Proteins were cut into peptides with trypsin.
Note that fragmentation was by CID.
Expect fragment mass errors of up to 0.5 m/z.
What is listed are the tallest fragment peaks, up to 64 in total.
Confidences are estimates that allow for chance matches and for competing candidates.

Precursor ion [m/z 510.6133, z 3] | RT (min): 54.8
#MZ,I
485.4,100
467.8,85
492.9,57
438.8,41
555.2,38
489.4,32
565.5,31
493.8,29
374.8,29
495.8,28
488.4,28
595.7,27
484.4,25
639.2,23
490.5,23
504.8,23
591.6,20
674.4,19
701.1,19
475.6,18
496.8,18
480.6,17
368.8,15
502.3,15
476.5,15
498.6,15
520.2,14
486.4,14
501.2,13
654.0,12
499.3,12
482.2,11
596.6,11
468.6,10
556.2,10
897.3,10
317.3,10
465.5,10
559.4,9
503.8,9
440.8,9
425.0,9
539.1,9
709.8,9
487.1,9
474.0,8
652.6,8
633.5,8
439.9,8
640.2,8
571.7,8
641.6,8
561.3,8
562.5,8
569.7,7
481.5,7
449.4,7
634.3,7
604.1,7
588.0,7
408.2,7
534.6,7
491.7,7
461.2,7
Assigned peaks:
408.2 → y3 +C(cam)TK
555.2 → y4 +F
897.3 → y7 +DQV
449.4 → y7^2
520.2 → b4
633.5 → b5 +L
317.3 → b5^2
374.8 → b6^2 +D
438.8 → b7^2 +Q
488.4 → b8^2 +V
502.3 → b4-H2O
504.8 → p-H2O^3
556.2 → y4 iso1
Peptide call: RLHLLDQVFC(cam)TK
Match probability: 99%
Elemental formula: C68H112N20O18S | Monoisotopic mass: 1528.8184 Da | Precursor error: -0.2 ppm | Bonds covered: 6 of 11 | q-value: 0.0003 | Stretches of unproven order: R1-L4, C10-K12